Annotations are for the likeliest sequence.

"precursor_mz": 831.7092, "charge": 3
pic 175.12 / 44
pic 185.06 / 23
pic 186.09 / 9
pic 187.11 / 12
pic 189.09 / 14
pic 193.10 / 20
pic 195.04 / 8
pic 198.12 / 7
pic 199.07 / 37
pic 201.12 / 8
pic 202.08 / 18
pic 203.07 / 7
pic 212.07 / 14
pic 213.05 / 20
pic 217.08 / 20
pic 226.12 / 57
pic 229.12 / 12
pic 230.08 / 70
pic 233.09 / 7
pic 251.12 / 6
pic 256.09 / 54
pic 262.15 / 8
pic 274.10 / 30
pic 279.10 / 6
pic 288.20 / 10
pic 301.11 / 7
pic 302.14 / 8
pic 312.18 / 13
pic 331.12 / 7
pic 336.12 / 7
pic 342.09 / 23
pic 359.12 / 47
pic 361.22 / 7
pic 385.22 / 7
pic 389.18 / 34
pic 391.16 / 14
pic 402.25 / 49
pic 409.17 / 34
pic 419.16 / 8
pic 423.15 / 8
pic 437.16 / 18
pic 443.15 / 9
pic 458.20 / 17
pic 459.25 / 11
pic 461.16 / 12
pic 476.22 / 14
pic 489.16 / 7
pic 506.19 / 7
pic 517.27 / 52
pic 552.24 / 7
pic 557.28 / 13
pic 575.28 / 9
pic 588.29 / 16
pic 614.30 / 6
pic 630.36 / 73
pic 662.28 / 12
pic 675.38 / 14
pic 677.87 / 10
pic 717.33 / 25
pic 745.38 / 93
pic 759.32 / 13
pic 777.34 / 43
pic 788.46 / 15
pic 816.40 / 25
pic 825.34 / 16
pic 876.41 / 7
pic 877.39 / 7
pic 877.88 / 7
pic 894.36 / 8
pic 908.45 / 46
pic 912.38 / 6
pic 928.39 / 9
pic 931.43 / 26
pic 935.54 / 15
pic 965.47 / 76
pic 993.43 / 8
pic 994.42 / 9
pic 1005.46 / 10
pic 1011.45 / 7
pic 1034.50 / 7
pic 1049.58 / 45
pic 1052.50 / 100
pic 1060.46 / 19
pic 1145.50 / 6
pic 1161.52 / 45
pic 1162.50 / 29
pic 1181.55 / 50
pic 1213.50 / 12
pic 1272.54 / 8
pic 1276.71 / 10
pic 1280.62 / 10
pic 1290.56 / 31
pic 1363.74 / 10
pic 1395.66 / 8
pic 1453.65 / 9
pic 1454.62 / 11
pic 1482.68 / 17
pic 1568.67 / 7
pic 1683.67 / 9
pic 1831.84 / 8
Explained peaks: 175.12 [y1]; 185.06 [SD-H2O internal]; 187.11 [SV internal]; 189.09 [a2]; 198.12 [PQ-CO internal]; 199.07 [b2-H2O]; 201.12 [VE-CO internal]; 203.07 [SD internal]; 217.08 [b2]; 226.12 [PQ internal]; 229.12 [VE internal]; 256.09 [b3-H2O]; 274.10 [b3]; 279.10 [YD internal]; 288.20 [y2]; 302.14 [VSD internal]; 336.12 [GYD internal]; 385.22 [y3-NH3]; 389.18 [YPQ internal]; 402.25 [y3]; 409.17 [a4]; 419.16 [b4-H2O]; 423.15 [SGYD internal]; 437.16 [b4]; 476.22 [PQYS internal]; 517.27 [y4]; 575.28 [PQYSV internal]; 630.36 [y5]; 662.28 [b6]; 745.38 [y6]; 825.34 [b7]; 894.36 [b8-H2O]; 908.45 [y7]; 912.38 [b8]; 965.47 [y8]; 993.43 [b9-H2O]; 994.42 [b9-NH3]; 1011.45 [b9]; 1034.50 [y9-H2O]; 1052.50 [y9]; 1181.55 [y10]; 1213.50 [b11]; 1280.62 [y11]; 1482.68 [y13]; 1831.84 [y16]
Peptide matches:
  DTGYPQYSVSDVESGYDIDNIR (high)
Calculated monoisotopic mass: 2492.0979 Da
Error: +3.1 ppm
Bonds covered: 18 of 21
Observed mass: 2492.106 Da
Further peaks fit a co-eluting peptide: DNEFMTADNYETEDVEEFHR, charge 3, m/z 831.01; its peaks: 230.08 [b2]; 312.18 [y2]; 359.12 [b3]; 506.19 [b4]; 588.29 [y4]; 717.33 [y5]; 816.40 [y6]; 931.43 [y7]; 1161.52 [y9]; 1290.56 [y10]

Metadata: For digestion, trypsin was used. These are HCD spectra.